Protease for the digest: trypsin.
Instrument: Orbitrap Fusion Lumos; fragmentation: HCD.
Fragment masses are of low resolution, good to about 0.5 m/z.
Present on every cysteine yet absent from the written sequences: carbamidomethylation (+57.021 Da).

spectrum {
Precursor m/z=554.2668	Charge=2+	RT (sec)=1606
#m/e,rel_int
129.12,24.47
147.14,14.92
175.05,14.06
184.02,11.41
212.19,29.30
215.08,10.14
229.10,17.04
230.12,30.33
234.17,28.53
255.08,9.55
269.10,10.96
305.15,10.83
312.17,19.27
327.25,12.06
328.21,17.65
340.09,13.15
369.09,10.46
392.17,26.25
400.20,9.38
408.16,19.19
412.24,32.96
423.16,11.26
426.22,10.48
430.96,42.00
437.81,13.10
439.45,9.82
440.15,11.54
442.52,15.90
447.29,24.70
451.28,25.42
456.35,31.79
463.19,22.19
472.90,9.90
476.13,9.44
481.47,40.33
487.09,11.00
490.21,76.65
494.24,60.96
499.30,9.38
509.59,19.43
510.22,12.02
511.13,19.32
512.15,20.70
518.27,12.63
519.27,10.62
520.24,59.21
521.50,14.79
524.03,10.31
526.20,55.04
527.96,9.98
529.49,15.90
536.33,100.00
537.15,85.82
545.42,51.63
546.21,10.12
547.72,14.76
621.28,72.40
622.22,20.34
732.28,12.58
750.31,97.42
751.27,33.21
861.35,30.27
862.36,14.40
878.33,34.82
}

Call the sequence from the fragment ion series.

Precursor (2+) at m/z 554.2668: neutral mass 1106.519 Da.

We read the y series from the C-terminus, starting from water plus a proton (19.018):
y1 147.14: +128.12 = K/Q
y2 234.17: +87.03 = S
y3 305.15: +70.98 = A
y4 392.17: +87.02 = S
y5 463.19: +71.02 = A
y6 520.24: +57.05 = G
y7 621.28: +101.04 = T
y8 750.31: +129.03 = E
y9 878.33: +128.02 = K/Q
Beyond the last y ion, up to the whole peptide (MH+): 229.20 = a gap (could be D + N, or K/Q + T, in either order)

The b-ion series, read from the N-terminus, with a start of 1.007 (one proton):
b? 129.12: +128.11 = a gap (could be K/Q, or A + G, in either order)
b? 230.12: +101.00 = T
b? 487.09: +256.97 = a gap (could be A + W, or C(+57.02) + P, or E + K/Q, or R + T, in either order)

Reading, N- to C-terminus: [128.11]T(K/Q)ETGASAS(K/Q) (unresolved stretches are given as masses).

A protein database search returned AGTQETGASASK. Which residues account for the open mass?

AG accounts for the 128.11 gap (calc. 128.059).
Peptide mass: 1106.520 Da (calculated).

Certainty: confident
Fragment ions:
- 129.12: b2
- 147.14: y1
- 230.12: b3
- 234.17: y2
- 305.15: y3
- 340.09: b4-H2O
- 392.17: y4
- 463.19: y5
- 487.09: b5
- 490.21: y10++
- 520.24: y6
- 545.42: precursor-H2O++
- 621.28: y7
- 622.22: y7 isotope
- 732.28: y8-H2O
- 750.31: y8
- 751.27: y8 isotope
- 878.33: y9